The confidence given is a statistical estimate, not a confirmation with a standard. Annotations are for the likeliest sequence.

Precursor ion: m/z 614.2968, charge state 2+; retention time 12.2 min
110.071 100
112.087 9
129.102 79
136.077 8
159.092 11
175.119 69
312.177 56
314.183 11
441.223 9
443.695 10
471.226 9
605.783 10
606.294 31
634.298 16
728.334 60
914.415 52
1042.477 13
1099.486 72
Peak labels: 175.119 = y1 +R, 312.177 = y2 +H, 441.223 = y3 +E, 728.334 = y6 +GTE, 914.415 = y7 +W, 1042.477 = y9 +GA, 1099.486 = y10 +G, 314.183 = b4, 605.783 = prec-NH3^2, 110.071 = imm. H, 112.087 = imm. R-NH3, 159.092 = imm. W
Putative peptide: KGGAWGTEEHR
How sure: firm
Could also be: none close
PTMs: none; Formula: C52H78N18O17; Error: -0.2 ppm; Matched intensity: 76%; Bonds covered: 7 of 10; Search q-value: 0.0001

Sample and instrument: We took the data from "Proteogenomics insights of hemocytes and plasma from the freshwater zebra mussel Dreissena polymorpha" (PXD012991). The material is from Dreissena polymorpha. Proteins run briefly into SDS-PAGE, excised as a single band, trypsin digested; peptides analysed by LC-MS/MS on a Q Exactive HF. Digestion: trypsin.